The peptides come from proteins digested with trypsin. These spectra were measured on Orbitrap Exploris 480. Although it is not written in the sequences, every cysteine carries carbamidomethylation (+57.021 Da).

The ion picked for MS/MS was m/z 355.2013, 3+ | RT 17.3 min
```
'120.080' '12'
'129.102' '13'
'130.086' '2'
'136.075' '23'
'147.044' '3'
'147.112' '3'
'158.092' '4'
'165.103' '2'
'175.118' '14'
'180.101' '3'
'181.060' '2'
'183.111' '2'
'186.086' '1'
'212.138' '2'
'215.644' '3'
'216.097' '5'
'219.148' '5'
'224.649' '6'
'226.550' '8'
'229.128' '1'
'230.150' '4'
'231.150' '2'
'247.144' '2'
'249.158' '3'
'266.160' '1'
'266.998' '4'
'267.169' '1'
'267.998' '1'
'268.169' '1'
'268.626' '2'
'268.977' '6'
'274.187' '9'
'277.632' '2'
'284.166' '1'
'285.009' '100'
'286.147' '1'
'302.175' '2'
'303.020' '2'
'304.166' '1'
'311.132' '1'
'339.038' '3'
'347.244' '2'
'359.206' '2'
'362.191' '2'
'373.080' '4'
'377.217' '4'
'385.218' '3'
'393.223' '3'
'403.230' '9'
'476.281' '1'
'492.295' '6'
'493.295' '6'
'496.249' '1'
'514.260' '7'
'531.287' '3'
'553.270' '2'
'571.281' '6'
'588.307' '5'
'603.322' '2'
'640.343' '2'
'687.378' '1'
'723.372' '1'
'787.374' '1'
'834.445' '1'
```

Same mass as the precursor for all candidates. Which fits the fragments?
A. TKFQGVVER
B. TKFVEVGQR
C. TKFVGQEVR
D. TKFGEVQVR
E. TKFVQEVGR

Candidate C, TKFVGQEVR.

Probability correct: 99%
Explained peaks: 175.118: y1, 274.187: y2, 403.230: y3, 531.287: y4, 588.307: y5, 687.378: y6, 834.445: y7, 230.150: b2, 377.217: b3, 476.281: b4, 158.092: y1-NH3, 385.218: y3-H2O, 514.260: y4-NH3, 571.281: y5-NH3, 286.147: y5-NH3++, 212.138: b2-H2O, 359.206: b3-H2O, 304.166: int. FVG, 120.080: Imm-F